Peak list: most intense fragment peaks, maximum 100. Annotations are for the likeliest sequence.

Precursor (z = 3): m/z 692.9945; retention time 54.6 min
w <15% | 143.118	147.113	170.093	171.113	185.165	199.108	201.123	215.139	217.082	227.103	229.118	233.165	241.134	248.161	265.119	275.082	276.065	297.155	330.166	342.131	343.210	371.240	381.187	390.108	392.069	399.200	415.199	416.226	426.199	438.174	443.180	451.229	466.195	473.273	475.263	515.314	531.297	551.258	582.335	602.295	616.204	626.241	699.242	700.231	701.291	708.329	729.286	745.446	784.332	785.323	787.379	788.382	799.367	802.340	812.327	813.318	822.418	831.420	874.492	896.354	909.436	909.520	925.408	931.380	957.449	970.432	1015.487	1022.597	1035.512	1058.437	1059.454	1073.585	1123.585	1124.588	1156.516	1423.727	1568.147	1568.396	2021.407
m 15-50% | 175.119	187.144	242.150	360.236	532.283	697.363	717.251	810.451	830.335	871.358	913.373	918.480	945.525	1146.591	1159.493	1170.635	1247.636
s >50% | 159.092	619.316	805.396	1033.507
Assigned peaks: nothing assigned
Potential peptides: unassigned

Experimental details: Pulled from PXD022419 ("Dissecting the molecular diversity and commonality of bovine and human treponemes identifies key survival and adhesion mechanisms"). The sample: organism: Treponema phagedenis; material: cell pellet. The digesting enzyme was trypsin. The instrument in this experiment was Q Exactive.